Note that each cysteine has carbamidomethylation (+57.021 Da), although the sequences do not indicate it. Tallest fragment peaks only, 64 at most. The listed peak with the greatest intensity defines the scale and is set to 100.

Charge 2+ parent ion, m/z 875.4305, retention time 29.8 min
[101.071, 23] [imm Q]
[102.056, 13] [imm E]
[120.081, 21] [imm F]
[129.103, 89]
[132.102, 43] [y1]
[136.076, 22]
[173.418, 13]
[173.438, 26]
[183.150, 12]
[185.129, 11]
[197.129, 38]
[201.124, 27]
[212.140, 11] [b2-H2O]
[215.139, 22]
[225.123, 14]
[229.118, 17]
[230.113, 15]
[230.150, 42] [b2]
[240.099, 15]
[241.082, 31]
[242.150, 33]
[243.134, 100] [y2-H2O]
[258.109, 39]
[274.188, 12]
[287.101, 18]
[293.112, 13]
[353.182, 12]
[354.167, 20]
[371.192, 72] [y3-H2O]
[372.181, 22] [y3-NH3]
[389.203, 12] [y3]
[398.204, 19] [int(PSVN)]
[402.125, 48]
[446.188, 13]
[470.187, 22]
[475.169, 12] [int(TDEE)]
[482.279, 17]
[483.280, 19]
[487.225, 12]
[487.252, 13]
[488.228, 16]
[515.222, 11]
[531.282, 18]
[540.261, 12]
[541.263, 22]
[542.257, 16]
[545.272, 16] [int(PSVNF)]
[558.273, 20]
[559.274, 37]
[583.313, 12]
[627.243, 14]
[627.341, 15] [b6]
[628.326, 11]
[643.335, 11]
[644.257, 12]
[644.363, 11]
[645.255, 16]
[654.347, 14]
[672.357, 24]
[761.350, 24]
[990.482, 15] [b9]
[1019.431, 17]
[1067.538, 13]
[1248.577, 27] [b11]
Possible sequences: {"TKPSVNFTDEEIQEL": 0.80}

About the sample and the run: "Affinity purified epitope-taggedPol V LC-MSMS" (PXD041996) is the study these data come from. Sampled organism(s): Arabidopsis thaliana. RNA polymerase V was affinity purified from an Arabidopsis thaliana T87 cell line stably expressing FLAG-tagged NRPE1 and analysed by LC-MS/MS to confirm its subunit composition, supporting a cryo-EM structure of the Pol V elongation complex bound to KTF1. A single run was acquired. Recorded for this sample: strain: T87 cell line; material: cultured cells; genotype: stably expressing 3xFLAG-10xHis-NRPE1 and GFP; extract: anti-FLAG affinity purified Pol V complex; medium: JPL3 medium. The proteins were cleaved with trypsin. Acquisition details: instrument Q Exactive, fragmentation HCD.